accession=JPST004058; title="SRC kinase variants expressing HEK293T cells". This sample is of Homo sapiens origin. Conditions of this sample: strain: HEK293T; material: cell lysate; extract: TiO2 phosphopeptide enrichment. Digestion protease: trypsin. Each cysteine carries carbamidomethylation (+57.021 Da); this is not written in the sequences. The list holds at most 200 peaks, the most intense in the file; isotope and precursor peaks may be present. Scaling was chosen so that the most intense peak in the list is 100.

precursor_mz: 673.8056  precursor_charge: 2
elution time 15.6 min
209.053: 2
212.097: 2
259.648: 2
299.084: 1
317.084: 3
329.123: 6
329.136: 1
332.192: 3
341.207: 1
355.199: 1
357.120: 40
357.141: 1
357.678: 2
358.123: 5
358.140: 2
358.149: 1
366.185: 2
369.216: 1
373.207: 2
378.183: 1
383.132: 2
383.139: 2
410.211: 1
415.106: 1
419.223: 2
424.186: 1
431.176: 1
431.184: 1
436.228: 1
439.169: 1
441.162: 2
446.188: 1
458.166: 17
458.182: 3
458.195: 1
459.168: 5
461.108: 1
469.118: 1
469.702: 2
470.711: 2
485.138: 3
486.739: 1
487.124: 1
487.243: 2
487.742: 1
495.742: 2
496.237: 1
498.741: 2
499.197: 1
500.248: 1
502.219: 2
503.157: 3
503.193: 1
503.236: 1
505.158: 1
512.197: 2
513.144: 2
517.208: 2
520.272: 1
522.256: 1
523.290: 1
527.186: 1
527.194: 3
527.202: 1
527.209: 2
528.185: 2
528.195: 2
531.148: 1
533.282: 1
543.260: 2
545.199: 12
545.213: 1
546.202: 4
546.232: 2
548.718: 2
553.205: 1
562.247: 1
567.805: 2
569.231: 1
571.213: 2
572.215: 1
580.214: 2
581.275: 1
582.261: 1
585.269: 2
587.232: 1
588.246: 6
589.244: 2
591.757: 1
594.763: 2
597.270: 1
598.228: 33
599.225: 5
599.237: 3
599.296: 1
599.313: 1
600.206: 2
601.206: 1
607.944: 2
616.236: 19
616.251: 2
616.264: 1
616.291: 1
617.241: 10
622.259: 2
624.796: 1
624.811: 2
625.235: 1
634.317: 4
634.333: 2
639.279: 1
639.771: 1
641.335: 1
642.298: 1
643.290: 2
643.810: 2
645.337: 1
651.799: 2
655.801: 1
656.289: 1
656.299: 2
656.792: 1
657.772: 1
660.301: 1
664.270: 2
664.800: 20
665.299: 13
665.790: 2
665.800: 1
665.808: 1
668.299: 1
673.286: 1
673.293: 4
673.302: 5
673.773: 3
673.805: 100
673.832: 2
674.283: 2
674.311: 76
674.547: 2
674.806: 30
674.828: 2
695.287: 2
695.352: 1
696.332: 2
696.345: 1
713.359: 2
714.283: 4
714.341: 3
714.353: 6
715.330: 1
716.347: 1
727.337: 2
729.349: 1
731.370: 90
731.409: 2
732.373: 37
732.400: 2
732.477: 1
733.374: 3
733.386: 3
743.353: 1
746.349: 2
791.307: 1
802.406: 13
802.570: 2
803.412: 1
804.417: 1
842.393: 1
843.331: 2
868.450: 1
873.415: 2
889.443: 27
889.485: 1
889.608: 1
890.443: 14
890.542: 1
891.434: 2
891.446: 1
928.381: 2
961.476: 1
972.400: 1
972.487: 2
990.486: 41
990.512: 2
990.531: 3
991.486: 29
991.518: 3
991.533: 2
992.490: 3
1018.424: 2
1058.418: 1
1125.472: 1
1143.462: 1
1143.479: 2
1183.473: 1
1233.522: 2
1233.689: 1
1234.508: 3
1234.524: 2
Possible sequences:
  LY[Phospho]TSAPNTSQGK (confidence 99%)
Mods: phosphorylation on Y2; Molecular formula: C54H88N15O23P; Calculated monoisotopic mass: 1345.5915 Da; Matched intensity: 73%; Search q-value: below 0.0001; Protein's organism: Homo sapiens; Neutral mass: 1345.597 Da
Peak identities:
ion	m/z
a2	329.123
y3	332.192
b2	357.120
y7-NH3 2+	357.678
b2 isotope	358.123
y7 2+	366.185
y4	419.223
b3	458.166
b3 isotope	459.168
y10-H2O 2+	486.739
y10-NH3 2+	487.243
y10-NH3 2+ isotope	487.742
y10 2+	495.742
internal-Y[Phospho]TSA	503.157
y5-NH3	503.236
a4	517.208
y5	520.272
b4-H2O	527.186
b4	545.199
b4 isotope	546.202
a5	588.246
a5 isotope	589.244
b5-H2O	598.228
b5-H2O isotope	599.237
b5	616.236
parent-H3PO4 2+	624.811
y6	634.317
parent-H2O 2+	664.800
parent-H2O 2+ isotope	665.299
parent-H2O 2+ 2nd isotope	665.800
parent 2+	673.805
parent 2+ isotope	674.311
parent 2+ 2nd isotope	674.806
b6-H2O	695.287
y7-H2O	713.359
y7-NH3	714.341
y7	731.370
y7 isotope	732.373
y7 2nd isotope	733.374
y8	802.406
y8 isotope	803.412
y9	889.443
y9 isotope	890.443
y9 2nd isotope	891.446
b8	928.381
y10-H2O	972.487
y10	990.486
y10 isotope	991.486
y10 2nd isotope	992.490
b10-H2O	1125.472
b10	1143.479
b11-NH3	1183.473
y11	1233.522
y11 isotope	1234.524